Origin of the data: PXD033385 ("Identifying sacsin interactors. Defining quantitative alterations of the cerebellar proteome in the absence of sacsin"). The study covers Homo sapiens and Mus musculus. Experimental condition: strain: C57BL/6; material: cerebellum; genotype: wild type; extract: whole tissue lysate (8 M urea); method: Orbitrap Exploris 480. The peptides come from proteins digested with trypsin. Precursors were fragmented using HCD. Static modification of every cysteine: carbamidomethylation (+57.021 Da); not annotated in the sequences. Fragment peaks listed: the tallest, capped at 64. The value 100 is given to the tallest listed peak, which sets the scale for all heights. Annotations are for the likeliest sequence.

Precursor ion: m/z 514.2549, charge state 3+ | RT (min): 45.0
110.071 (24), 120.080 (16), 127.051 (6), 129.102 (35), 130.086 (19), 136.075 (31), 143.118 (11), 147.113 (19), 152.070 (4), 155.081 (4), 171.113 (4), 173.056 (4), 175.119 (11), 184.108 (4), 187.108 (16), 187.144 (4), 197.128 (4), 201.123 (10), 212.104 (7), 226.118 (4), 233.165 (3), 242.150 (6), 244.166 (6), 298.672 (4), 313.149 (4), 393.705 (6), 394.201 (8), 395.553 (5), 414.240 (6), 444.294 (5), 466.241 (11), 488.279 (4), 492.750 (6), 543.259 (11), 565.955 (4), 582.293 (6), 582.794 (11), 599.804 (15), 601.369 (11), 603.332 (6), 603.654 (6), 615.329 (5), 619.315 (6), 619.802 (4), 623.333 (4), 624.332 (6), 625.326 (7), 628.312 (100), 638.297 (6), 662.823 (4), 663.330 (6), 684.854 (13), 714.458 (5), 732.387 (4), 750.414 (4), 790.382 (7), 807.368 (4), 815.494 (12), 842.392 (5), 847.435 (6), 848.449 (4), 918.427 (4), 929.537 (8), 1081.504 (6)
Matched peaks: 175.119 is y1 +R, 466.241 is y4 +SFG, 638.297 is y6 +GD, 842.392 is y8 +GF, 543.259 is y10²⁺ +SR, 599.804 is y11²⁺ +L, 628.312 is y12²⁺ +G, 684.854 is y13²⁺ +I, 173.056 is b2 +GD, 619.315 is y12-H2O²⁺, 619.802 is y12-NH3²⁺, 120.080 is imm. F
Possible peptides:
1. GDIGLSRGFGDSFGR, probability 99%
Calculated monoisotopic mass: 1539.7430 Da
Bonds covered: 8 of 14
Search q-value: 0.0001
Protein: Myelin expression factor 2 (Myef2, Q8C854)
Location: 411-425
Organism: Mus musculus
Order not fixed by the main ion series: G1-D2, S6-R7, G8-F9, G10-D11, S12-G14